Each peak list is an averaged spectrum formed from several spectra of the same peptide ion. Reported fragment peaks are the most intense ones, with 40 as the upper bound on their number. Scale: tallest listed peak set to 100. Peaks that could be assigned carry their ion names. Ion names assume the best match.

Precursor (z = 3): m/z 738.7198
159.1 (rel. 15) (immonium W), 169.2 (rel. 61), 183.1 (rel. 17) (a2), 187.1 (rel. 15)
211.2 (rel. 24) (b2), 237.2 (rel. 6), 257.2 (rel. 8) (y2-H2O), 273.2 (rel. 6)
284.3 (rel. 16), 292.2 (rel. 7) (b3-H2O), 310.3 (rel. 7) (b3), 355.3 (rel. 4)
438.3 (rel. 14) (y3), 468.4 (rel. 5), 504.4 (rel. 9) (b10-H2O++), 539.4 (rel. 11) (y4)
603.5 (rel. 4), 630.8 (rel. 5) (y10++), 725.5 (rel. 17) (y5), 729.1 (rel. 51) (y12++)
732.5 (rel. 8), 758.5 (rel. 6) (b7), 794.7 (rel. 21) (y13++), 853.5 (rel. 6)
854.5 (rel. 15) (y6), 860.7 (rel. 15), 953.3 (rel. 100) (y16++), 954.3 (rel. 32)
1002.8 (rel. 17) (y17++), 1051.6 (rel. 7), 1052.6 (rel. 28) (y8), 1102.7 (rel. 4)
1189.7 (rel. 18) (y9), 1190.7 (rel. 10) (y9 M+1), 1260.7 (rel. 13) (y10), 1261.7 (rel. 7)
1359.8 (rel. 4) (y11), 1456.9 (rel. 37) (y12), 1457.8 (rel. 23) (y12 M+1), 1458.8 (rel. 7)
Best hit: IPVSVMMPVAHVVEWTYQK - 99%
Modifications: none
Explained intensity: 70%

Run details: Biological source: Zea mays. Peptide fragmentation: HCD. Fragments were measured at unit resolution, so match them within 0.5 m/z.